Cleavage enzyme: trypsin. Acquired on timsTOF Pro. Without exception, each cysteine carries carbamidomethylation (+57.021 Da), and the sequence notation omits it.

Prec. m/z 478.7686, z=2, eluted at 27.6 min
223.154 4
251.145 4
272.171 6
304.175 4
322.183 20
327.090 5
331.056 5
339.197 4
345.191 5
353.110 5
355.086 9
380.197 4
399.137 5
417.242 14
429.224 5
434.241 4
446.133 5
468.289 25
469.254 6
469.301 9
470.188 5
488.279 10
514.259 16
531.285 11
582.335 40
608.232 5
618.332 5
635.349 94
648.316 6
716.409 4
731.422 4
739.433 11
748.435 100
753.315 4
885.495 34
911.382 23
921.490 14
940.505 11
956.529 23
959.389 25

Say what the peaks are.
[(304.175, "b3-H2O"), (322.183, "b3"), (417.242, "y3"), (434.241, "y7-H2O²⁺"), (469.254, "b4"), (488.279, "y4"), (618.332, "y5-NH3"), (635.349, "y5"), (731.422, "y6-NH3"), (748.435, "y6"), (885.495, "y7"), (956.529, "precursor")]

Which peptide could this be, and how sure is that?
AHLFALER (confident, 99%)